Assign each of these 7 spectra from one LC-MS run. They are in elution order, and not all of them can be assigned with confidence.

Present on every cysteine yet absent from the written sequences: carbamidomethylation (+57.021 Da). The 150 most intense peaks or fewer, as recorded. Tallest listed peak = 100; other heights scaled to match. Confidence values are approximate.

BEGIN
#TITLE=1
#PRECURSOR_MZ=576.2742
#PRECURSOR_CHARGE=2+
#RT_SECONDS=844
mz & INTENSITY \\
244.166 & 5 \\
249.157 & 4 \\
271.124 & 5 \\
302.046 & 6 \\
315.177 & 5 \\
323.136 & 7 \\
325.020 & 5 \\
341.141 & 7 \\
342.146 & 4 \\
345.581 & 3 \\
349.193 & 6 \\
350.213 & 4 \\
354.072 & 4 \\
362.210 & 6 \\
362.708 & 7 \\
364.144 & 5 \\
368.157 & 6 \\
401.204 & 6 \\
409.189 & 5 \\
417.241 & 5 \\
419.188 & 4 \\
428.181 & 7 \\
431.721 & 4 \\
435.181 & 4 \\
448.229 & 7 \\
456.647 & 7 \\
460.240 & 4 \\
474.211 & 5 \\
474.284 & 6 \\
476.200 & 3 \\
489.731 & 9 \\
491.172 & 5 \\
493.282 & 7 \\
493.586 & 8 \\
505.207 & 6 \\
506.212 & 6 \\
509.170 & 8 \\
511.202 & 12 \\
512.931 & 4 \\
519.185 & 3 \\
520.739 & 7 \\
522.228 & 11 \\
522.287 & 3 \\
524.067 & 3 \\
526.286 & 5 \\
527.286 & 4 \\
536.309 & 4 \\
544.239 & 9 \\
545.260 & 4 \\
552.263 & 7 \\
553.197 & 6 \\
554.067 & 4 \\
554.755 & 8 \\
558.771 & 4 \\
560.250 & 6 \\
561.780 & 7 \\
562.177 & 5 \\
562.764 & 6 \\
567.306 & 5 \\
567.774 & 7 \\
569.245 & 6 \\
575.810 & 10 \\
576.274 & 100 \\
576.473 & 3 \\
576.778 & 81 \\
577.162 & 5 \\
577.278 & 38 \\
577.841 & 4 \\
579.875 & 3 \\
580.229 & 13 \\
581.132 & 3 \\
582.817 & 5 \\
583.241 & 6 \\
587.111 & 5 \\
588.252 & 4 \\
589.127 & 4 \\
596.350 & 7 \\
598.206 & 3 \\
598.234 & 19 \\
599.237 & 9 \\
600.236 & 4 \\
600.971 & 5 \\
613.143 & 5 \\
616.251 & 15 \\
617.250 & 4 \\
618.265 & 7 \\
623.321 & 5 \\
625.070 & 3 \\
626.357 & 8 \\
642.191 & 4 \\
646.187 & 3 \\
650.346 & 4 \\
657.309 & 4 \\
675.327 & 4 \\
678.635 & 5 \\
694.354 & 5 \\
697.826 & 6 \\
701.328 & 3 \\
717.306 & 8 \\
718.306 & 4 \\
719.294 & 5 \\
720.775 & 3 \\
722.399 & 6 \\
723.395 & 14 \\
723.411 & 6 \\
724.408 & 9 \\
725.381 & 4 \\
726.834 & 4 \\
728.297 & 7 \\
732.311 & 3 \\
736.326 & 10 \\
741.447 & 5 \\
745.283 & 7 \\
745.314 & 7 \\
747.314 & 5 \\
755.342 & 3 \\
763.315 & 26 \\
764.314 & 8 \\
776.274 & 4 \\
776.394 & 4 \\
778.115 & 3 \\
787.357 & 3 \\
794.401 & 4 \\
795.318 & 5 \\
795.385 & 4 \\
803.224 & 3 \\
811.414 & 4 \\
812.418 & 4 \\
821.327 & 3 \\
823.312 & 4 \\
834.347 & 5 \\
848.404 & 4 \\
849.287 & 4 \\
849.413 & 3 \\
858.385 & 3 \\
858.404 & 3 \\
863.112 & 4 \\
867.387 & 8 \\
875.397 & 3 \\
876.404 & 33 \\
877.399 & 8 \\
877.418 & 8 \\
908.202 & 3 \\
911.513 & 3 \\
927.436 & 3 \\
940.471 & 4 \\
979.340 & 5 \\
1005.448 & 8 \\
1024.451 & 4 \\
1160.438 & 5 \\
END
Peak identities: b3-18 = 323.136 | b3 = 341.141 | b4 = 428.181 | b5-18 = 511.202 | y4 = 536.309 | precursor-17(2+) = 567.774 | b6-18 = 598.234 | b6-18 13C = 599.237 | b6-18 13C2 = 600.236 | b6 = 616.251 | b6 13C = 617.250 | b7-18 = 745.314 | b7 = 763.315 | b7 13C = 764.314 | y7-17 = 794.401 | y7 = 811.414 | y7 13C = 812.418 | a8 = 848.404 | a8 13C = 849.413 | b8-18 = 858.385 | b8 = 876.404 | y8 = 940.471 | b9 = 1005.448
Peptide call: QT(-18.01)ESTSFLEK
Match probability: 75%

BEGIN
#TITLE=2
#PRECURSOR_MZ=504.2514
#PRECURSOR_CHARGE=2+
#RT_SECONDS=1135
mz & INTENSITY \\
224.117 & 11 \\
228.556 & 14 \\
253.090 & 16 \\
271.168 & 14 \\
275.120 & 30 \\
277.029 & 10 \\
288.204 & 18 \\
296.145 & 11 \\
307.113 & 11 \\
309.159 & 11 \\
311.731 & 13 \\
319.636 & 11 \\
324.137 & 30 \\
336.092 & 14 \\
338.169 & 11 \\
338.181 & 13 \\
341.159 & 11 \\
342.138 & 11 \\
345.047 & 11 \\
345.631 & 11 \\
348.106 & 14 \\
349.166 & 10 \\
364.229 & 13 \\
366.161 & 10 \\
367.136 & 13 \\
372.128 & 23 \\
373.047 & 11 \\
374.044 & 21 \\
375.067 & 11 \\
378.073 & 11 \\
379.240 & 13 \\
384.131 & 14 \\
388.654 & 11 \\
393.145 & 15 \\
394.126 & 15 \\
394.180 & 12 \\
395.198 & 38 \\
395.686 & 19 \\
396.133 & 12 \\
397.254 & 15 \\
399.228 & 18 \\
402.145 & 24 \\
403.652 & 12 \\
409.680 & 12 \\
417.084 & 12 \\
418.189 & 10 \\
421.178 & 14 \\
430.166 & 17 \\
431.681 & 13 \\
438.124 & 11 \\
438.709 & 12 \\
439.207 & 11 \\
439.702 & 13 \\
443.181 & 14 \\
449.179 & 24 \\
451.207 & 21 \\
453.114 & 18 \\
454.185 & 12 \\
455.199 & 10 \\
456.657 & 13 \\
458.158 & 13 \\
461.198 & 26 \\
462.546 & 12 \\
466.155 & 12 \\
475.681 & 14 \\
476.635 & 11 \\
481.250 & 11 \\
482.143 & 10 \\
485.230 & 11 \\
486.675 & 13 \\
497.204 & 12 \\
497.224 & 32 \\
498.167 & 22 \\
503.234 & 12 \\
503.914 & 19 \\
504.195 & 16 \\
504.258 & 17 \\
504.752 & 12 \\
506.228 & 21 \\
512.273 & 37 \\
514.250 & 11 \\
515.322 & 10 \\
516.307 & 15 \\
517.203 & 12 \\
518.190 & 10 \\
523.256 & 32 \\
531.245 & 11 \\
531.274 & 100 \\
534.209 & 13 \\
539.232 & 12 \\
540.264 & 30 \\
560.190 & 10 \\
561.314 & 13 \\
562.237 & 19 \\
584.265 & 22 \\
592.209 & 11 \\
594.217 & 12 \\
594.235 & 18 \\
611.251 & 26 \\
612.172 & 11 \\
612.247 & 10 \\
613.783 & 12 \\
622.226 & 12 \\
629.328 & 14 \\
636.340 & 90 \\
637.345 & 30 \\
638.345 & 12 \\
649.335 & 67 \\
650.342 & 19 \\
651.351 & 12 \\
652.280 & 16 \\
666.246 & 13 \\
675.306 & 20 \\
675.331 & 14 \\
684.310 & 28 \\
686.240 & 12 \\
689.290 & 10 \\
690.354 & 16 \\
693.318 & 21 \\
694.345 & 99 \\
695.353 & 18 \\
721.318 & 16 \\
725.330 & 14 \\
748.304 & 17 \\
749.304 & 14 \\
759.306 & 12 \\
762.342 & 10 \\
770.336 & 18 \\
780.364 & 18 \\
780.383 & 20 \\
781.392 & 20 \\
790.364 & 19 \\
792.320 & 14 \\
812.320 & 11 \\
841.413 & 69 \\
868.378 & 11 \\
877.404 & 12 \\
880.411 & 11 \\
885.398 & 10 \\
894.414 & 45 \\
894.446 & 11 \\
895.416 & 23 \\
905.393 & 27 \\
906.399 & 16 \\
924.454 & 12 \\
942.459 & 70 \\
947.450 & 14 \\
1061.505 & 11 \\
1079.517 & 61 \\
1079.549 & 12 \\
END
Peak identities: b3-18 = 341.159 | b3-17 = 342.138 | y3-18 = 379.240 | y3 = 397.254 | y7-18(2+) = 438.709 | y7-18(2+) 13C = 439.207 | y4 = 512.273 | b5-17 = 594.235 | b5 = 611.251 | y5 = 649.335 | y5 13C = 650.342 | y5 13C2 = 651.351 | y6 = 780.383 | y6 13C = 781.392 | y7-17 = 877.404 | y7 = 894.414 | y7 13C = 895.416
Peptide call: INMHDLHK
Match probability: 80%

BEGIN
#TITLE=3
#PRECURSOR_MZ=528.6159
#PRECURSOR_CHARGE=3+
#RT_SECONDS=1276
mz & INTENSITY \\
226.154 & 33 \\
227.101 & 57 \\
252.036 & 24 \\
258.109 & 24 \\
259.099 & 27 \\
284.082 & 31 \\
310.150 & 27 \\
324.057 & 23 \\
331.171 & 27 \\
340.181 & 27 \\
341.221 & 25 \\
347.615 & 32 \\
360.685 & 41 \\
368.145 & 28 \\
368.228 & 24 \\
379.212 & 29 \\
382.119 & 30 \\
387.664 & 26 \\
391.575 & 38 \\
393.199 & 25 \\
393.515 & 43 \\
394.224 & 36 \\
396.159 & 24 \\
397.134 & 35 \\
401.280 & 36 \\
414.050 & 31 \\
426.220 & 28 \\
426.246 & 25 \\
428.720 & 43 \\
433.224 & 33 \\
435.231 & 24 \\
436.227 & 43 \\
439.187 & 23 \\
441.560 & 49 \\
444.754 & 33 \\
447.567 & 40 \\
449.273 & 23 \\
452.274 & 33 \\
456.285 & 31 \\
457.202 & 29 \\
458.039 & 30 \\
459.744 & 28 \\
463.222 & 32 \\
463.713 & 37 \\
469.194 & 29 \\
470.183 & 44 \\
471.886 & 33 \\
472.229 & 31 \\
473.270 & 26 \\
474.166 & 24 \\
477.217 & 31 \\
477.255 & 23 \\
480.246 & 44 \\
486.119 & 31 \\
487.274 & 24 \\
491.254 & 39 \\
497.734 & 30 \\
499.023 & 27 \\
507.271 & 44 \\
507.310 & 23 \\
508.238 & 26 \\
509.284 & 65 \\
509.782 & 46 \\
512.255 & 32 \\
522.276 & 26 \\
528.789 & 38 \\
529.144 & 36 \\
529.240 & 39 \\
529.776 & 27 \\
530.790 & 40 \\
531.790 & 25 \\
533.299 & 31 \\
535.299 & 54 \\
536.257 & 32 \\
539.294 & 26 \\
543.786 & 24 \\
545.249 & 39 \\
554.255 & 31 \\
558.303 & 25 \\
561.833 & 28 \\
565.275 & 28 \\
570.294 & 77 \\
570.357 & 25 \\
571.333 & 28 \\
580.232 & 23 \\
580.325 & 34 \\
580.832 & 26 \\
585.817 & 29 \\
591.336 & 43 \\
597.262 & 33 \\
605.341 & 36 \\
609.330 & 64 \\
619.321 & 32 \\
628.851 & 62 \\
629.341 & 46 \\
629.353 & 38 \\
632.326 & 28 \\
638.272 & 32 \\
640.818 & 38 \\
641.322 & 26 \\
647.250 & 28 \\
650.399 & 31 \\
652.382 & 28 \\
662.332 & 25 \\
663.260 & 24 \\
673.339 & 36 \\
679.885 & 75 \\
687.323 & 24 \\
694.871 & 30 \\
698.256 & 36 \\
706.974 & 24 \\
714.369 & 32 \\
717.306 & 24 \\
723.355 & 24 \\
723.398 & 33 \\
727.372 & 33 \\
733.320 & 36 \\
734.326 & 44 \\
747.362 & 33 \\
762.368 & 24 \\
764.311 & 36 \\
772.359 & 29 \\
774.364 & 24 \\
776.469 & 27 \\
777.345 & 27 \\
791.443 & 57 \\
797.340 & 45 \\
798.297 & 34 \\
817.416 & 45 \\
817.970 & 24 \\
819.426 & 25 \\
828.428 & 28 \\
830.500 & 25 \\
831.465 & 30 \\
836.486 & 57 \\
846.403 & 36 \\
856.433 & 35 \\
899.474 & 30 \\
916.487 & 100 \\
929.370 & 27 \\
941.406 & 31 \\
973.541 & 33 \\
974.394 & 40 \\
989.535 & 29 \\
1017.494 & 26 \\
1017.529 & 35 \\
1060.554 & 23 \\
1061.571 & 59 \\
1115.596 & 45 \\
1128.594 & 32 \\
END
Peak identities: y2-18 = 226.154 | b2 = 227.101 | y8(2+) = 487.274 | y9-17(2+) = 522.276 | y9(2+) = 530.790 | y10(2+) = 580.325 | y11(2+) = 628.851 | y11(2+) 13C = 629.353 | b12-17(2+) = 662.332 | y6 = 723.398 | y7 = 836.486 | y8 = 973.541 | a9 = 989.535 | b9 = 1017.529
Peptide call: PETPVSHLRPEPPK
Match probability: 75%

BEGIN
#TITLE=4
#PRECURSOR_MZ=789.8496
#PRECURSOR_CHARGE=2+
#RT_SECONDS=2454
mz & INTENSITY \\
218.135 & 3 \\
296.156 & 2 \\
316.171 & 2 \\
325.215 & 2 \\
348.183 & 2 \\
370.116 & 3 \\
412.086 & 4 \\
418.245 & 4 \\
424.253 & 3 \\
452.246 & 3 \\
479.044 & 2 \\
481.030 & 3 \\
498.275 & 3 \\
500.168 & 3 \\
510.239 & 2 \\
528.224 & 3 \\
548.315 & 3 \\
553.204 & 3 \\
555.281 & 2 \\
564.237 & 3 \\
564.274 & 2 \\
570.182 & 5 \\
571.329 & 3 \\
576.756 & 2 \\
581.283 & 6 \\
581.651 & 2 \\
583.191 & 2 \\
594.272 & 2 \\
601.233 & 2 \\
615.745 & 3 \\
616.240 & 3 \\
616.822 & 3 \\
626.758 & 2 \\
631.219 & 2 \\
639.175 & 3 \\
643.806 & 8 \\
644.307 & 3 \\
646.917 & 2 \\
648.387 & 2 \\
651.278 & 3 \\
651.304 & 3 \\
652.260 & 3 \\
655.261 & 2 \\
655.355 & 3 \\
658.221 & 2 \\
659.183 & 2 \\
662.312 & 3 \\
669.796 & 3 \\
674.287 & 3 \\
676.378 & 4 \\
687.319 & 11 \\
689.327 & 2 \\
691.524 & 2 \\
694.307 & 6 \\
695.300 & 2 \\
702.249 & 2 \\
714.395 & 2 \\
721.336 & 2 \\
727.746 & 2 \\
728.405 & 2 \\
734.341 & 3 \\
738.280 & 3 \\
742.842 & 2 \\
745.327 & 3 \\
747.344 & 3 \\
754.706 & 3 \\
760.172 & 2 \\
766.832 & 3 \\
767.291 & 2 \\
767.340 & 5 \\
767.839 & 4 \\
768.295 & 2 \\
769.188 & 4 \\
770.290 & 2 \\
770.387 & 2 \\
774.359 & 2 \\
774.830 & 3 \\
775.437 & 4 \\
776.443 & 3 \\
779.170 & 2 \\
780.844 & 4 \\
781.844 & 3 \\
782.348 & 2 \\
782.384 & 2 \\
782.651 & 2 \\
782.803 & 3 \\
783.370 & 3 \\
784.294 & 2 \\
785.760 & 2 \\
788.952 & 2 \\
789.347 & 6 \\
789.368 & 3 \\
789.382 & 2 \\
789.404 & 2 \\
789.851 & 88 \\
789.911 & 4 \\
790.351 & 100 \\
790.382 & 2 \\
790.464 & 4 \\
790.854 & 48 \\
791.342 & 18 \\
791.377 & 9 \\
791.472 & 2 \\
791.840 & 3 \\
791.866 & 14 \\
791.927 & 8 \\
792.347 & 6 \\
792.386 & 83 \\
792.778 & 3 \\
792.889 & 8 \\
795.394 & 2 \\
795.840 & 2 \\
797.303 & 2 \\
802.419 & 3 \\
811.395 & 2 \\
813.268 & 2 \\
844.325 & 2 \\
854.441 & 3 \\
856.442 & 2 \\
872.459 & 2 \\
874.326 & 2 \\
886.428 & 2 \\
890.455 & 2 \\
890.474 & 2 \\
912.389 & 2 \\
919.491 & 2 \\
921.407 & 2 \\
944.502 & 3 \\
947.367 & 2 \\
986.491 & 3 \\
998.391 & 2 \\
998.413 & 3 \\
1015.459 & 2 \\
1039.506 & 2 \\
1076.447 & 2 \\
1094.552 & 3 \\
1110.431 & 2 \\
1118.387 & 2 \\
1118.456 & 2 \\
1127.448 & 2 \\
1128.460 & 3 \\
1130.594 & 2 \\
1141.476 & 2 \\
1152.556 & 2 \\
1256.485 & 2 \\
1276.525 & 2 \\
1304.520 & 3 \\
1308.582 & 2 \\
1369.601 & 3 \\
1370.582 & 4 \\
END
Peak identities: nothing assigned
Peptide call: none found

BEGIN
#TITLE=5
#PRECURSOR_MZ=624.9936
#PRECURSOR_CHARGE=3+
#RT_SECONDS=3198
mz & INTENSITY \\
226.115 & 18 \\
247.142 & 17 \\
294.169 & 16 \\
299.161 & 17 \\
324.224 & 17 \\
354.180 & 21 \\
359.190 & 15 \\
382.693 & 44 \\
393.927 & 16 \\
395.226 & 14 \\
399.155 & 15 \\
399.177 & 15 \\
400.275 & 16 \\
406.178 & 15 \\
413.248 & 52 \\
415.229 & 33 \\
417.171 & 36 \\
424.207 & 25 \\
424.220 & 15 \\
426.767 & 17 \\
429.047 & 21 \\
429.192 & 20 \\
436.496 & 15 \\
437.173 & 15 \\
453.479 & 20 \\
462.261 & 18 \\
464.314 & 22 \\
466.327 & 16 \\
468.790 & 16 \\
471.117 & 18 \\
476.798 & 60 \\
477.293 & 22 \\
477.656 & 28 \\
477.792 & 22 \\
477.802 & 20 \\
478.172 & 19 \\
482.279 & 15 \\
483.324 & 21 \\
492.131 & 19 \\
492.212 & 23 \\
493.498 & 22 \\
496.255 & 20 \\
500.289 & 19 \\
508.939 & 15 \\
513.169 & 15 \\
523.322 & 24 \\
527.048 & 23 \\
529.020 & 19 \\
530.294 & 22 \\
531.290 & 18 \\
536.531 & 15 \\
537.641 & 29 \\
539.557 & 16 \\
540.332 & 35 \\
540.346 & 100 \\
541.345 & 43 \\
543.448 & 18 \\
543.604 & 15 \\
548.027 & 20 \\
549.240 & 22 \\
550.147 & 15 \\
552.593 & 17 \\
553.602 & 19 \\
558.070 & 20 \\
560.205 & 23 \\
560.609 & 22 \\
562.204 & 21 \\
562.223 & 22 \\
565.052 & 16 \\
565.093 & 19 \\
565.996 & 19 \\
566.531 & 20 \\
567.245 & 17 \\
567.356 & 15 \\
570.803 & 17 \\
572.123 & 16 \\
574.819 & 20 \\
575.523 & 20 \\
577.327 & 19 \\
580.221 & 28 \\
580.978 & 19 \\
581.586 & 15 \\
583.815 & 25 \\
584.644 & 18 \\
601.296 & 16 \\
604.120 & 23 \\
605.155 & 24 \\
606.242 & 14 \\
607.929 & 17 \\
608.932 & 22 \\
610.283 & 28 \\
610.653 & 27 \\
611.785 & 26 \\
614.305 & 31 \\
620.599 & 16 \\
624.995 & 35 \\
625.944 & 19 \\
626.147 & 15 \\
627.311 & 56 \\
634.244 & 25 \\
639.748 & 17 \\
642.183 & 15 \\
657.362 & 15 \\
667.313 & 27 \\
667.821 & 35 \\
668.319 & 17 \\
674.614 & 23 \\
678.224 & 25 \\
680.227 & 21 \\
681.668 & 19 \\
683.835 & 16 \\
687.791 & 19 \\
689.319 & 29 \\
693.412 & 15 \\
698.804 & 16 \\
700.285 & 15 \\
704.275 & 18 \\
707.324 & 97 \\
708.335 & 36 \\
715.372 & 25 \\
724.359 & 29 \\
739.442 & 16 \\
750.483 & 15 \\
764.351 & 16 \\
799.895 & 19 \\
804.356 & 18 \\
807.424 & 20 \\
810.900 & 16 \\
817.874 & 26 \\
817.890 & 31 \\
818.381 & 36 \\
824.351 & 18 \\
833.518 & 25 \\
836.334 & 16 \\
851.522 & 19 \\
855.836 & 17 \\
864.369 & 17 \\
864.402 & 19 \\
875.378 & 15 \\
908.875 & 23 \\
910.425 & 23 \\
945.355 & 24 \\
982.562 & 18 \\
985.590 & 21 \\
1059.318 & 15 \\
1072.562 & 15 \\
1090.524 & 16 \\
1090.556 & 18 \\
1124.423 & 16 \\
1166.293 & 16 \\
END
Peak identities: y3 = 424.220 | y8-18(2+) = 429.192 | b5-17 = 523.322 | b5 = 540.346 | b5 13C = 541.345 | b11-18(2+) = 574.819 | b11(2+) = 583.815 | y5 = 610.283 | precursor(3+) = 624.995 | y12(2+) = 667.313 | y6-18 = 689.319 | y6 = 707.324 | b7 = 750.483 | y15-18(2+) = 799.895 | y7 = 804.356 | b8-18 = 833.518 | b8 = 851.522 | y8 = 875.378
Peptide call: KQGLLPLTFAD(-18.01)PADYNK
Match probability: 30%

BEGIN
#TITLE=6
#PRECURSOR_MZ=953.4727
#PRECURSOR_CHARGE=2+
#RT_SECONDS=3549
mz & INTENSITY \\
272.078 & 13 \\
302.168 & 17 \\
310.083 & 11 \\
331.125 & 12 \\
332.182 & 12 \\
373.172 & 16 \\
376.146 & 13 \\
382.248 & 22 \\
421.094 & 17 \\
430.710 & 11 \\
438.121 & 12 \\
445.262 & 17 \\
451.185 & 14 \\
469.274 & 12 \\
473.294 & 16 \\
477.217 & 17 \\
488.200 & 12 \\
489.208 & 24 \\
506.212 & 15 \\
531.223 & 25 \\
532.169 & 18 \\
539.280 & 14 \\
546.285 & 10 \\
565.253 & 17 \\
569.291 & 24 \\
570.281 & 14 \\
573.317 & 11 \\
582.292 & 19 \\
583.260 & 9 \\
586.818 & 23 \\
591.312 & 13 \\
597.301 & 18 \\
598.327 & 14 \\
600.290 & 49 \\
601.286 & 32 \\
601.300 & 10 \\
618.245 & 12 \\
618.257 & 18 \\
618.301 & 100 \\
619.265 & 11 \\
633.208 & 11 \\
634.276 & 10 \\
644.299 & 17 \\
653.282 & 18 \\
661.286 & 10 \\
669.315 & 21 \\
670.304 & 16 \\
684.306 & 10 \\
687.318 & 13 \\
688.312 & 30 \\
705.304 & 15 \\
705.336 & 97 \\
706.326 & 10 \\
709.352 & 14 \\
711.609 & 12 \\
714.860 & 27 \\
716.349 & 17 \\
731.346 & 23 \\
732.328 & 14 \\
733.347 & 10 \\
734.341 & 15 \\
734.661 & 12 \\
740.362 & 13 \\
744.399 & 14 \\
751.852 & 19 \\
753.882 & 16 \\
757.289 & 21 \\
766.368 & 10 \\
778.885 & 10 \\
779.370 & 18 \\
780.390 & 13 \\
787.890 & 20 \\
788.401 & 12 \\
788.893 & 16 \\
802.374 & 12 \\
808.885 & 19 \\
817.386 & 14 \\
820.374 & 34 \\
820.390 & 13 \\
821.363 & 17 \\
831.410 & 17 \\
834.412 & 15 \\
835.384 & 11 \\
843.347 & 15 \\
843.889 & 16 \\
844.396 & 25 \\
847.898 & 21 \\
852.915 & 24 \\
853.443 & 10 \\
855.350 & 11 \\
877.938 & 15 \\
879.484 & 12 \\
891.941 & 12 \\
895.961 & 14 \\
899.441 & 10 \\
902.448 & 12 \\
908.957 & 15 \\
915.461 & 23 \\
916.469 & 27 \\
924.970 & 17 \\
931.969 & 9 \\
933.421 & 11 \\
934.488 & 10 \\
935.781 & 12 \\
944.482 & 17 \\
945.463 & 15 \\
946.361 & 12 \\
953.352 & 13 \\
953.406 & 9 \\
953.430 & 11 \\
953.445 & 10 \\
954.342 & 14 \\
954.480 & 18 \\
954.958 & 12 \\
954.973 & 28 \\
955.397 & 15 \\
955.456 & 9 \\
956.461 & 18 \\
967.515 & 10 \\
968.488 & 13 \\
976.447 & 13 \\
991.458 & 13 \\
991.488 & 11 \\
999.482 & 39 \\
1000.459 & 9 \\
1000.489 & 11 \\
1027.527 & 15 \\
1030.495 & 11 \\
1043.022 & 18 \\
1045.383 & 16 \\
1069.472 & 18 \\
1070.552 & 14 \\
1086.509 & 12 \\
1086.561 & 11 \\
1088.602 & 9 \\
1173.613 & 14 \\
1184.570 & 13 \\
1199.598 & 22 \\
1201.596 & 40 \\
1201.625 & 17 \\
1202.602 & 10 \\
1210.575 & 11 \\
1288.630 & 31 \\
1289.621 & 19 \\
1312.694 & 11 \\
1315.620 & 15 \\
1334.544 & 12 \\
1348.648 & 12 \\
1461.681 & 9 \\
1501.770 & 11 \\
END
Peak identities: internal STL = 302.168 | y3 = 332.182 | y4 = 445.262 | internal SPLK(+43.01) = 469.274 | b5-17 = 488.200 | internal SCQL = 489.208 | internal CQLE = 531.223 | y5 = 573.317 | b6-18 = 600.290 | b6 = 618.301 | b7-18 = 687.318 | b7-17 = 688.312 | b7 = 705.336 | b13(2+) = 731.346 | y6 = 733.347 | b14-18(2+) = 778.885 | b14-17(2+) = 779.370 | b14(2+) = 787.890 | y7-18 = 802.374 | y7 = 820.390 | b15-17(2+) = 843.889 | b15-17(2+) 13C = 844.396 | b16(2+) = 908.957 | b9 = 915.461 | precursor-18(2+) = 944.482 | y8 = 991.488 | b10 = 1086.561 | b11 = 1173.613 | y10-17 = 1184.570 | y10 = 1201.625 | y11 = 1288.630 | b12-18 = 1315.620 | b13 = 1461.681
Peptide call: TTNSTLSPLK(+43.01)SCQLELA
Match probability: 90%

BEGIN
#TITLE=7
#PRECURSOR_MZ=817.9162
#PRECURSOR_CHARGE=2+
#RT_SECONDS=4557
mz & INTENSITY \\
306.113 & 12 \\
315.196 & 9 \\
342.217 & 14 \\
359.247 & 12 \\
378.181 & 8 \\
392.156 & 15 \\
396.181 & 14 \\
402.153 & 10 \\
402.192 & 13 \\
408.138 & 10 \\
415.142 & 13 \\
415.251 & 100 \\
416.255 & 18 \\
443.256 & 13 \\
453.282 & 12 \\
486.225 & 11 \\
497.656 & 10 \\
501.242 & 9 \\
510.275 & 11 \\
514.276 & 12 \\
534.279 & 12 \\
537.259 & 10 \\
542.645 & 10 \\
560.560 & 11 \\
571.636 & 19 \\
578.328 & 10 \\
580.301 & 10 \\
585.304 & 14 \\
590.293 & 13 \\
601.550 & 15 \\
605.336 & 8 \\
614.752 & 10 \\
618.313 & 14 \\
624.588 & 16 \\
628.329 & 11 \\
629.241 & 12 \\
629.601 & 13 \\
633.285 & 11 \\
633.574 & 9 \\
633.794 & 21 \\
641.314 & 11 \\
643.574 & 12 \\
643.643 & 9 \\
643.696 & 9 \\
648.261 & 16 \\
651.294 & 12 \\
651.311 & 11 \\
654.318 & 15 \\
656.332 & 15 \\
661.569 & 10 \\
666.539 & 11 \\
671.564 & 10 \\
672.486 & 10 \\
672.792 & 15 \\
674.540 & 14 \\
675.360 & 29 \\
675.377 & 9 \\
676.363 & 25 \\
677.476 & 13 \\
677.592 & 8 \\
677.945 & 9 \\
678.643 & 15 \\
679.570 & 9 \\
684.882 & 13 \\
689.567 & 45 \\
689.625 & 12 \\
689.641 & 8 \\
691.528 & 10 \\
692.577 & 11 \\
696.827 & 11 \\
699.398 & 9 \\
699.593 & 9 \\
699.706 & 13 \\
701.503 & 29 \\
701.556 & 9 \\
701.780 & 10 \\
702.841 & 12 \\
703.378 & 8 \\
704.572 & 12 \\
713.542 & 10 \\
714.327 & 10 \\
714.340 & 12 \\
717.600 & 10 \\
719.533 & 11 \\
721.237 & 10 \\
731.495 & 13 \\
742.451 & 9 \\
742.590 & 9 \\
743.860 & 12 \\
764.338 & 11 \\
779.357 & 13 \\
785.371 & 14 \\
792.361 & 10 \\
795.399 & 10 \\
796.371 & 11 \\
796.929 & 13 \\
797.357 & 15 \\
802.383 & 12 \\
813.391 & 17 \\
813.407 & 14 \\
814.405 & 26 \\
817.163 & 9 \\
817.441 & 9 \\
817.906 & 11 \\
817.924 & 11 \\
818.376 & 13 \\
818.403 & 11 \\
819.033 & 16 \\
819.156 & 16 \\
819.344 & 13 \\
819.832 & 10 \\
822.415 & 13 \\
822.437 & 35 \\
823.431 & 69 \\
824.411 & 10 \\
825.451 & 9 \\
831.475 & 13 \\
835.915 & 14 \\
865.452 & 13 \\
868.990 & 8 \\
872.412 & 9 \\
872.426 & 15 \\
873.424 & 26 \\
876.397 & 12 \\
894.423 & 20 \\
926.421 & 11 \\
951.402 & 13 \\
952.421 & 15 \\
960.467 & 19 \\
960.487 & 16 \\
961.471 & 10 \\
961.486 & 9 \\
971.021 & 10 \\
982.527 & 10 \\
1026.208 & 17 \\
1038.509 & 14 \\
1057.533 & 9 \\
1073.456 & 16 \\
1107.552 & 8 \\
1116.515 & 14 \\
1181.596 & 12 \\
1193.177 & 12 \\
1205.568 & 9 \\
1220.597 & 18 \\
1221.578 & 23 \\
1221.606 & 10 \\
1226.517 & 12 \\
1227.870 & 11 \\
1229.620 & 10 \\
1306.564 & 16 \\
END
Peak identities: y4 = 415.251 | y4 13C = 416.255 | y5 = 578.328 | y6 = 675.360 | y6 13C = 676.363 | b7 = 714.340 | b8-18 = 795.399 | b8-17 = 796.371 | b8 = 813.407 | precursor(2+) = 817.924 | y7 = 822.437 | b9 = 960.487 | b9 13C = 961.486 | b10 = 1057.533 | b11 = 1220.597 | b11 13C = 1221.606
Peptide call: GQLATDQVFPYPSVL
Match probability: 90%

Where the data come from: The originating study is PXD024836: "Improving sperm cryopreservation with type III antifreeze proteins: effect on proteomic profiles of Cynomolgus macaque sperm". Recorded for this sample: organism: Macaca fascicularis; material: sperm. Proteins were cut into peptides with trypsin. MS used: timsTOF Pro.